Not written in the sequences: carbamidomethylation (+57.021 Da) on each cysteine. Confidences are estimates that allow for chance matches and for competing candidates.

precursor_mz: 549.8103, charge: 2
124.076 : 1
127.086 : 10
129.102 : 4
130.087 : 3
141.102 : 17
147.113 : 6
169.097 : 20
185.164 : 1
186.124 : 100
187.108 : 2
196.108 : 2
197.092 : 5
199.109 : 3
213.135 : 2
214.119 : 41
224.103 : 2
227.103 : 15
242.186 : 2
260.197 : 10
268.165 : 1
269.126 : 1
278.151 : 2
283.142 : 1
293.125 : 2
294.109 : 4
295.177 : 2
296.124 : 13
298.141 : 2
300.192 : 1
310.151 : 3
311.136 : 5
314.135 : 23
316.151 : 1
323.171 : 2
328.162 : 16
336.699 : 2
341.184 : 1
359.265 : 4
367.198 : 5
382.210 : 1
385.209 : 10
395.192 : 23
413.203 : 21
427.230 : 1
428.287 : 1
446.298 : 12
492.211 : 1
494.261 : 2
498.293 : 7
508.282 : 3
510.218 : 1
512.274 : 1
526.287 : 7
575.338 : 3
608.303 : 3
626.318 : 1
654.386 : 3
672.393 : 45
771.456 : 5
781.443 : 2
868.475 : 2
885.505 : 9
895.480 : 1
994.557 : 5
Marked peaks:
147.11	y1
260.20	y2
359.27	y3
446.30	y4
575.34	y5
672.39	y6
336.70	y6++
771.46	y7
885.51	y8
214.12	b2
328.16	b3
427.23	b4
129.10	y1-H2O
130.09	y1-NH3
242.19	y2-H2O
428.29	y4-H2O
654.39	y6-H2O
868.48	y8-NH3
196.11	b2-H2O
197.09	b2-NH3
310.15	b3-H2O
311.14	b3-NH3
186.12	a2
169.10	int(SV-H2O)
187.11	int(SV)
199.11	int(PE-CO)
227.10	int(PE)
296.12	int(PES-H2O)
298.14	int(ESV-H2O)
300.19	int(SVL)
314.14	int(PES)
316.15	int(ESV)
413.20	int(VPES)
526.29	int(PESVL)
Match: NVNVPESVLK [firm, 99%]
Calculated monoisotopic mass: 1097.6081 Da
Precursor mass error: -1.8 ppm
Bond coverage: 8 of 9
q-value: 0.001
Order taken from the database: N1-V2

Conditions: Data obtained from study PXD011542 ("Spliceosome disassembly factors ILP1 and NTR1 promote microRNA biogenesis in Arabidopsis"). The biological material was derived from Arabidopsis thaliana. Conditions of this sample: material: flowers; genotype: ILP1-GFP transgenic; treatment: pull-down with ILP1-GFP bait; extract: GFP-Trap immunoprecipitate. The digestion used trypsin. The instrument in this experiment was LTQ Orbitrap Elite; ions were fragmented by HCD.